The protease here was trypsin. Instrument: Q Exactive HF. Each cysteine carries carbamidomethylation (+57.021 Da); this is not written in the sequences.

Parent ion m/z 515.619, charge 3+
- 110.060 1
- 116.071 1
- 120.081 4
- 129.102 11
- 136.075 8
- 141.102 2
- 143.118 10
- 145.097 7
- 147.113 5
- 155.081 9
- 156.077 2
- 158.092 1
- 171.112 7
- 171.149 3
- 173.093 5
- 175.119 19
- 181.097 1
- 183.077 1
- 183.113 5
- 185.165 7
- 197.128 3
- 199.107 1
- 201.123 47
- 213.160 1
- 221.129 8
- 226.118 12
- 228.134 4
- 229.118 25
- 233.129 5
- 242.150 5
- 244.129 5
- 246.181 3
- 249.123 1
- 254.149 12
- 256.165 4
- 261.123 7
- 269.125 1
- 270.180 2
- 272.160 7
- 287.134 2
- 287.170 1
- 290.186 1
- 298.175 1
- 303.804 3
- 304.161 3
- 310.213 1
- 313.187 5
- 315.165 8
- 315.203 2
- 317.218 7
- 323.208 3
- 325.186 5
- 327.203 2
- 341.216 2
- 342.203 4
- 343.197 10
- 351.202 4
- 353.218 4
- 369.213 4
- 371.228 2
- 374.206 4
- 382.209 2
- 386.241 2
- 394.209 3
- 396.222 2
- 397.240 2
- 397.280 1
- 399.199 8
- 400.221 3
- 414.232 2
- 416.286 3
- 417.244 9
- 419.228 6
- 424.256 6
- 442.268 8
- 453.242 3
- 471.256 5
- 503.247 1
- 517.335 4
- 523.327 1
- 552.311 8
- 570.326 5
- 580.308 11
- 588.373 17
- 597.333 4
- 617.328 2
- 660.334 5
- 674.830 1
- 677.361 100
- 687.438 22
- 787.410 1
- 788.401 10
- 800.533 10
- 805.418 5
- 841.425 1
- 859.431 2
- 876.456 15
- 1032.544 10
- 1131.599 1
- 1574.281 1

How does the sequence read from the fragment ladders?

Converting the precursor at m/z 515.619 (3+) to neutral mass gives 1543.835 Da.

y-ion ladder, read starting at the C-terminus, from H2O plus a proton (19.018):
y1 175.119: +156.101 = R
y2 304.161: +129.042 = E
y3 417.244: +113.083 = L/I
y4 580.308: +163.064 = Y
y5 677.361: +97.053 = P
y6 805.418: +128.057 = Q
y7 876.456: +71.038 = A
y ion 1032.544: +156.088 = a gap consistent with R, or G + V
y ion 1131.599: +99.055 = V
What is left from the last y ion to MH+: 413.24 = a gap that this step does not resolve

b ions in order from the N-terminus, measured from a proton (1.007):
b2 173.093: +172.086 = a gap consistent with A + T
b3 244.129: +71.036 = A
b4 315.165: +71.036 = A
b5 414.232: +99.067 = V
b ion 570.326: +156.094 = a gap consistent with R, or G + V

Between the cleavages of b 570.326 and y 1032.544, by the precursor mass: 57.02 = G
Between the cleavages of b 570.326 and y 876.456, by the precursor mass: 99.07 = V

Result: {172.086}AAVVGVAQPYLER, incomplete where a mass is shown. L = Leu or Ile.

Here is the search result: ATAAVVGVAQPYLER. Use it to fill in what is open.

172.086: AT, 172.085 by calculation
The whole peptide comes to 1543.836 Da, against 1543.835 measured.

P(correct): 0.99
Matched peaks:
* 136.075 = imm(Y)
* 143.118 = int. AV-CO
* 145.097 = a2
* 155.081 = b2-H2O
* 158.092 = y1-NH3
* 171.112 = int. AV
* 173.093 = b2
* 175.119 = y1
* 226.118 = b3-H2O
* 228.134 = int. GVA
* 233.129 = int. PY-CO
* 242.150 = int. AAV
* 244.129 = b3
* 256.165 = int. VVG
* 261.123 = int. PY
* 270.180 = int. AVV
* 287.134 = y2-NH3
* 287.170 = a4
* 304.161 = y2
* 315.165 = b4
* 327.203 = int. AVVG
* 341.216 = int. AAVV
* 343.197 = int. TAAV
* 374.206 = int. PYL
* 386.241 = a5
* 394.209 = y6-H2O^2
* 396.222 = b5-H2O
* 400.221 = y3-NH3
* 414.232 = b5
* 417.244 = y3
* 503.247 = int. PYLE
* 552.311 = b7-H2O
* 570.326 = b7
* 580.308 = y4
* 660.334 = y5-NH3
* 677.361 = y5
* 787.410 = y6-H2O
* 788.401 = y6-NH3
* 805.418 = y6
* 859.431 = y7-NH3
* 876.456 = y7
* 1032.544 = y9
* 1131.599 = y10